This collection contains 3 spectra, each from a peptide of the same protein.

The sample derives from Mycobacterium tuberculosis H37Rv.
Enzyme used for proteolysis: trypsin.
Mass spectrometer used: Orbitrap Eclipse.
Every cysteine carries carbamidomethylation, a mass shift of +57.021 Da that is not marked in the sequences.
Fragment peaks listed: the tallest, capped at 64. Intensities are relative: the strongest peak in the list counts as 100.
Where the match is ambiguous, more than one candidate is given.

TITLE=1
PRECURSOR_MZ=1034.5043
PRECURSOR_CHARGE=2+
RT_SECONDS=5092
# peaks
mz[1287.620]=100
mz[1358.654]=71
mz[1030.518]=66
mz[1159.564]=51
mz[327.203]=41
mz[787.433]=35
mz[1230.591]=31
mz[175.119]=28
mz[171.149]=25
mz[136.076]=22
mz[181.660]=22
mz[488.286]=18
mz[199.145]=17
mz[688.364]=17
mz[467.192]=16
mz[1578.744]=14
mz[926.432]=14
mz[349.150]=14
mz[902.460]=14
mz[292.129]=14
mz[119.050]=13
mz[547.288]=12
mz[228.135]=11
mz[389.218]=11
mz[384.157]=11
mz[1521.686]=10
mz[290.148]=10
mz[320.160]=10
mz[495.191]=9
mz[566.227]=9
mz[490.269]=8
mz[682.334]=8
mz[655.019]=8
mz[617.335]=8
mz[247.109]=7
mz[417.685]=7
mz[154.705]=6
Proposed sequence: VVQYGYAGAEGADVAEVVDR (prob. 99%)
Fragment annotation:
* 1287.620 = y13
* 1358.654 = y14
* 1030.518 = y10
* 1159.564 = y11
* 327.203 = b3
* 787.433 = y7
* 1230.591 = y12
* 175.119 = y1
* 171.149 = a2
* 136.076 = imm. Y
* 488.286 = y4
* 199.145 = b2
* 688.364 = y6
* 1578.744 = y16
* 926.432 = y18-H2O++
* 349.150 = internal-QYG
* 902.460 = y8
* 292.129 = internal-QY
* 547.288 = b5
* 228.135 = internal-VQ
* 389.218 = y3
* 384.157 = internal-YGY
* 290.148 = y2
* 490.269 = b4
* 617.335 = y5

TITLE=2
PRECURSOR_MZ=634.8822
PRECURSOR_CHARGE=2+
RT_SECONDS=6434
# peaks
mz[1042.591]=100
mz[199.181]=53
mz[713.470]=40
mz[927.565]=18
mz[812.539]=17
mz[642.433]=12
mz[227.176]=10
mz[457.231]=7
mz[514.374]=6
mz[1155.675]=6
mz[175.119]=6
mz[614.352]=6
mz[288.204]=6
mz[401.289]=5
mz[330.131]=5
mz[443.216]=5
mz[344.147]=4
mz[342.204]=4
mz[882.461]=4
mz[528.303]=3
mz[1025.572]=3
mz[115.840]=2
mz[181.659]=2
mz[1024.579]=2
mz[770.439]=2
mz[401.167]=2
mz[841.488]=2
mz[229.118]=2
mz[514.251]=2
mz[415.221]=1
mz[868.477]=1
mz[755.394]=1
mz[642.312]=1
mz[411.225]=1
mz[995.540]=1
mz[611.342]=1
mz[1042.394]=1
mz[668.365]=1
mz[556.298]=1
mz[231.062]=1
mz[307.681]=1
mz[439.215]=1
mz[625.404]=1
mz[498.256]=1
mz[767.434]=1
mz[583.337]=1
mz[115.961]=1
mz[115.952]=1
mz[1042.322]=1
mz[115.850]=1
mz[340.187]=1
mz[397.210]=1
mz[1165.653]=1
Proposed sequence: LIDDVAQLLLR (prob. 99%)
Fragment annotation:
* 1042.591 = y9
* 199.181 = a2
* 713.470 = y6
* 927.565 = y8
* 812.539 = y7
* 642.433 = y5
* 227.176 = b2
* 457.231 = b4
* 514.374 = y4
* 1155.675 = y10
* 175.119 = y1
* 288.204 = y2
* 401.289 = y3
* 330.131 = internal-DDV
* 443.216 = internal-IDDV
* 344.147 = internal-IDD
* 342.204 = b3
* 528.303 = a5
* 1025.572 = y9-NH3
* 1024.579 = y9-H2O
* 401.167 = internal-DDVA
* 229.118 = internal-ID
* 868.477 = b8
* 755.394 = b7
* 556.298 = b5
* 231.062 = internal-DD
* 439.215 = b4-H2O
* 625.404 = y5-NH3
Likely co-fragmented peptide: TPVEAIGVDLVAGADTSVAGVPELAGK (4+), giving b5 498.256, b6 611.342, y6 614.352, b7 668.365, b8 767.434, y8 770.439, b9 882.461, b10 995.540, b12 1165.653

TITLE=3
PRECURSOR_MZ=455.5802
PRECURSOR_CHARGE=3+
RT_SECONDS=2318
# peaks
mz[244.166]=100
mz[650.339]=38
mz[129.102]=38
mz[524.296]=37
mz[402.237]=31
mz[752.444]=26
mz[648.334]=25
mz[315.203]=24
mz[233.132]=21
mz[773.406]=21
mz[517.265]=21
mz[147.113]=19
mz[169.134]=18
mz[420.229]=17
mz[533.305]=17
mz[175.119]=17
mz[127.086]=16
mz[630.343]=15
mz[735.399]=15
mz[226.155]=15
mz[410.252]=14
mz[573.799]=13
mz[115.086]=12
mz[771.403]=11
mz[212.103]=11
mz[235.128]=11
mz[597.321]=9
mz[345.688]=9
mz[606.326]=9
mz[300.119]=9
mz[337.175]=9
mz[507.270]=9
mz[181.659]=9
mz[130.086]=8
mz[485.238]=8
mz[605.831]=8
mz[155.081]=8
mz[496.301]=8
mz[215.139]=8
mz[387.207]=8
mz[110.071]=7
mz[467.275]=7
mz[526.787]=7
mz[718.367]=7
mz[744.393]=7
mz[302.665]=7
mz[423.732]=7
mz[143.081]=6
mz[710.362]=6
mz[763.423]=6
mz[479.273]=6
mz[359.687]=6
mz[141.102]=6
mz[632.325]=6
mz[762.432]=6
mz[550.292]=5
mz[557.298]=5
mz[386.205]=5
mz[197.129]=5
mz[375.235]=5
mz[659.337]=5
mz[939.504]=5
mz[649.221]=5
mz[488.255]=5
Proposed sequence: GPVRNPNLDSAPK (prob. 99%)
Fragment annotation:
* 244.166 = y2
* 129.102 = y1-H2O
* 524.296 = b5
* 402.237 = y4
* 315.203 = y3
* 517.265 = y5
* 147.113 = y1
* 169.134 = internal-PV-CO
* 127.086 = a2
* 630.343 = y6
* 735.399 = b7
* 226.155 = a3
* 410.252 = b4
* 212.103 = internal-NP
* 597.321 = y11-NH3++
* 507.270 = b5-NH3
* 130.086 = y1-NH3
* 605.831 = y11++
* 155.081 = b2
* 496.301 = a5
* 467.275 = internal-PVRN
* 718.367 = b7-NH3
* 744.393 = y7
* 302.665 = b6-NH3++
* 359.687 = b7-NH3++
* 197.129 = internal-PV

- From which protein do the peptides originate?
  Replicative DNA helicase DnaB (dnaB, P9WMR3).

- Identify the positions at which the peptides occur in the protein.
  VVQYGYAGAEGADVAEVVDR (139-158), LIDDVAQLLLR (647-657), GPVRNPNLDSAPK (712-724).

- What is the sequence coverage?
  covered=44; length=874 residues; coverage=5%